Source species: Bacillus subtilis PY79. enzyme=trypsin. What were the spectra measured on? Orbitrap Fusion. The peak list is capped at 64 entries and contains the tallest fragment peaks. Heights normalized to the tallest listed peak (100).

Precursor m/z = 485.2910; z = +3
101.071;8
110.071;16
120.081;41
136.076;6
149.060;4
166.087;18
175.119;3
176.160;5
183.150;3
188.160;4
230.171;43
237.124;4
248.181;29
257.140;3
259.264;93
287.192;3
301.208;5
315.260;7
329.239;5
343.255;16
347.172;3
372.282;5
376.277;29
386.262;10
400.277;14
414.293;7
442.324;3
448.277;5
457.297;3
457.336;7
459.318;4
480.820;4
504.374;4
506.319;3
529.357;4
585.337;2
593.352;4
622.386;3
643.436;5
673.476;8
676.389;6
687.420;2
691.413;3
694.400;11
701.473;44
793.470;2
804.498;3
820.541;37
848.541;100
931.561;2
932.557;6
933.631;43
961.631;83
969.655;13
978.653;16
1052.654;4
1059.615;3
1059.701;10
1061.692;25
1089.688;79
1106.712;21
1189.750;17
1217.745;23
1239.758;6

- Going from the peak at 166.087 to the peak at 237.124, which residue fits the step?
  The match is alanine (A): gap 71.037, residue mass 71.037.

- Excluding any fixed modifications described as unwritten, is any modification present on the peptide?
  Yes, list a TMT 6/10/11-plex tag on the N-terminus and a TMT 6/10/11-plex tag on K2.

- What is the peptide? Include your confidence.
  (+229.16)-NK(+229.16)FIQQAF
Probability correct: 95%

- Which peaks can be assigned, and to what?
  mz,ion
166.087,y1
237.124,y2
701.473,b2
848.541,b3
961.631,b4
1089.688,b5
1217.745,b6
347.172,y3-H2O
673.476,a2
820.541,a3
933.631,a4
1061.692,a5
1189.750,a6
101.071,imm. Q
120.081,imm. F
230.171,tag ion

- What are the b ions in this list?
  b2, b3, b4, b5 and b6.